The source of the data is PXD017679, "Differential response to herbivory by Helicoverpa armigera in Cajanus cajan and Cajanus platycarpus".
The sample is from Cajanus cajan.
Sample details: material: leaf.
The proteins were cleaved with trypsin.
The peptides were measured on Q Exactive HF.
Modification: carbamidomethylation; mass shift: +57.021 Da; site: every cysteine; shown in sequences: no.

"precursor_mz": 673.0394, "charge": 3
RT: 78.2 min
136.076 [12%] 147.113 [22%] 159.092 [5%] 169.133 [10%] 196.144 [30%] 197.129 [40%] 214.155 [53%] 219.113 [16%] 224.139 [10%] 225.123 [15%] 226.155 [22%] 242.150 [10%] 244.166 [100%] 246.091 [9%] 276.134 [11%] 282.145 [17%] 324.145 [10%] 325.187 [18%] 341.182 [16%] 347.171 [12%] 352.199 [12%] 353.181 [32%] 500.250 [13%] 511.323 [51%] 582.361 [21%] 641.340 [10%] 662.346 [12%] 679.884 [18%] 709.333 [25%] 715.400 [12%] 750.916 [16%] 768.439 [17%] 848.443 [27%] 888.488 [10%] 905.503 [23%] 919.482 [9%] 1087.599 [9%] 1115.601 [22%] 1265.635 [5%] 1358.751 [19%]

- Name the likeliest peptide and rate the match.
  QIGAFAAPDKIHWAPGLPK (0.99)

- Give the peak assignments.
  147.113: y1; 159.092: imm W; 214.155: a2; 219.113: internal-AF; 224.139: b2-H2O; 225.123: b2-NH3; 226.155: y2-H2O; 242.150: b2; 244.166: y2; 276.134: internal-GAF; 282.145: b3-NH3; 324.145: internal-HW; 341.182: internal-PDK; 347.171: internal-GAFA; 352.199: b4-H2O; 353.181: b4-NH3; 500.250: b5-NH3; 511.323: y5; 582.361: y6; 641.340: b7-H2O; 679.884: y12²⁺; 715.400: y13²⁺; 750.916: y14²⁺; 768.439: y7; 888.488: y17²⁺; 905.503: y8; 1358.751: y12